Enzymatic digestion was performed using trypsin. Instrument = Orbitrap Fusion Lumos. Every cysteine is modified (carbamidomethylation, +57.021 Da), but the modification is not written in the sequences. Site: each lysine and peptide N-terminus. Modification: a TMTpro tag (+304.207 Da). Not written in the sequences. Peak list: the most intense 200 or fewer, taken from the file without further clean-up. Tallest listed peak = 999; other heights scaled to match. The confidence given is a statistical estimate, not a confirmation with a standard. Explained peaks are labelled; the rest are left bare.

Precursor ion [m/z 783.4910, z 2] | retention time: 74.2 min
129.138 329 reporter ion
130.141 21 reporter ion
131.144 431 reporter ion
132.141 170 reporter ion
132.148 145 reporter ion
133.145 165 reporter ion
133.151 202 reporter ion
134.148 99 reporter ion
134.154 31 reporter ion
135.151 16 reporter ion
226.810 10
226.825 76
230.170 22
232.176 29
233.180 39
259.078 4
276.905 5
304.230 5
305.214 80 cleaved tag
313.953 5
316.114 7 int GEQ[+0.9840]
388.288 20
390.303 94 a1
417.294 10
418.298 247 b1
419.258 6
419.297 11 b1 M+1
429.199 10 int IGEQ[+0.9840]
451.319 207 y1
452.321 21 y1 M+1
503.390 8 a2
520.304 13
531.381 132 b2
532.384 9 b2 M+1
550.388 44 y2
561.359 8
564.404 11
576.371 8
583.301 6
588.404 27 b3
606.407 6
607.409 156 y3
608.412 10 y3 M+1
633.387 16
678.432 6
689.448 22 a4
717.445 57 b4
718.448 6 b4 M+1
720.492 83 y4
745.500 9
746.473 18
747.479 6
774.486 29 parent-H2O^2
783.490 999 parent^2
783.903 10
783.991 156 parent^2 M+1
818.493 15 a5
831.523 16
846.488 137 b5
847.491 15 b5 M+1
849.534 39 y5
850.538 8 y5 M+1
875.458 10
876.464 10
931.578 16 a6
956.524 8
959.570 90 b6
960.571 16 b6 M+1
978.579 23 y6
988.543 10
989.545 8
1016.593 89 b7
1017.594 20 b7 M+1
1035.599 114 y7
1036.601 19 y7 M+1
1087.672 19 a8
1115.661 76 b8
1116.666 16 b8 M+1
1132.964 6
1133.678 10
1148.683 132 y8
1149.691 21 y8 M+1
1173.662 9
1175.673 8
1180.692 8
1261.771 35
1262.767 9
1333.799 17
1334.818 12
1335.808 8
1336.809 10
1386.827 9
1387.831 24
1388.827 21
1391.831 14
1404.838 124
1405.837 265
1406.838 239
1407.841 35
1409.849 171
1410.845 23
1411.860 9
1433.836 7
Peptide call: IIGEQ[+0.9840]LGVK
Confidence in the match: firm
Monoisotopic mass: 1564.9685 Da
Share of listed intensity explained: 77%
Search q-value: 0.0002